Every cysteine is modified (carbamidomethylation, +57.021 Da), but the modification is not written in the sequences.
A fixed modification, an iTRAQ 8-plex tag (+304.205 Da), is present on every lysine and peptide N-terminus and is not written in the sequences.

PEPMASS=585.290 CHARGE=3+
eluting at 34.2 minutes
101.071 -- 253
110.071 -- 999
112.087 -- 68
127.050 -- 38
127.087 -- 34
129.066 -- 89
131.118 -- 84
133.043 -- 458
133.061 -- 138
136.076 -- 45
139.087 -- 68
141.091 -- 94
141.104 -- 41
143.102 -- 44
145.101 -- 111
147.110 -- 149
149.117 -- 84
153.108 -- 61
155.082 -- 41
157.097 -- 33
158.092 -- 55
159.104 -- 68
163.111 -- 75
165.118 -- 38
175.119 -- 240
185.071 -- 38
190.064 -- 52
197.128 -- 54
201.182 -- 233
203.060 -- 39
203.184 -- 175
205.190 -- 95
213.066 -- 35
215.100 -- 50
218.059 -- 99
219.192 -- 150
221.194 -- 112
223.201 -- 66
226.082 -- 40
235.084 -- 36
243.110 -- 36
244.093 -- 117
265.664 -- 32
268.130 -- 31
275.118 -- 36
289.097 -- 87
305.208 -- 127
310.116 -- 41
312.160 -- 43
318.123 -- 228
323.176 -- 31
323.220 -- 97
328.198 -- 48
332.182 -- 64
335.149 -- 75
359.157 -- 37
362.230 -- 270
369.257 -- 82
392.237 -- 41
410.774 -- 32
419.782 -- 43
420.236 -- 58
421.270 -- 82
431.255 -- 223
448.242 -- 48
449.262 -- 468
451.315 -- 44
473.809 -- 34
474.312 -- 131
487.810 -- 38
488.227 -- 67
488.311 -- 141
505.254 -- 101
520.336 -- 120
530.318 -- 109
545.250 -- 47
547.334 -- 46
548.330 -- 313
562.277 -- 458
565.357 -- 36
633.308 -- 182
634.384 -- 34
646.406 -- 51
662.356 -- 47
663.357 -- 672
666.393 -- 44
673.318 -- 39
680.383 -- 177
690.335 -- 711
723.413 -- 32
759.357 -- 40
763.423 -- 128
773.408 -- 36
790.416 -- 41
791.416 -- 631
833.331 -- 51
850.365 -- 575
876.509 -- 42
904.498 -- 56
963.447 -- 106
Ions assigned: 175.119: y1, 335.149: y2, 448.242: y3, 505.254: y4, 562.277: y5, 633.308: y6, 690.335: y7, 850.365: y8, 963.447: y9, 362.230: b1, 449.262: b2, 548.330: b3, 663.357: b4, 791.416: b5, 904.498: b6, 158.092: y1-17, 318.123: y2-17, 488.227: y4-17, 545.250: y5-17, 673.318: y7-17, 833.331: y8-17, 431.255: b2-18, 530.318: b3-18, 773.408: b5-18, 421.270: a2, 520.336: a3, 763.423: a5, 876.509: a6, 129.066: internal GA, 190.064: internal CG-28, 215.100: internal VD, 218.059: internal CG, 243.110: internal GAGG, 244.093: internal DQ, 289.097: internal CGA, 101.071: immonium Q, 112.087: immonium R-17, 133.043: immonium C(cam)
Sequence: GSVDQLCGAGGLCR
Confidence: secure, 99%
Formula: C63[13C]7H120N23[15N]O24S2
Bonds covered: 13 of 13

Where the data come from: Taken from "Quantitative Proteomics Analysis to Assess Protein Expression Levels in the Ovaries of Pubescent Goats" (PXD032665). Sample: Capra hircus. Sample details: strain: Anhui white goat; material: ovary; itraq mix: prepubertal and pubertal ovaries. Digestion enzyme: trypsin. What were the spectra measured on? Q Exactive HF.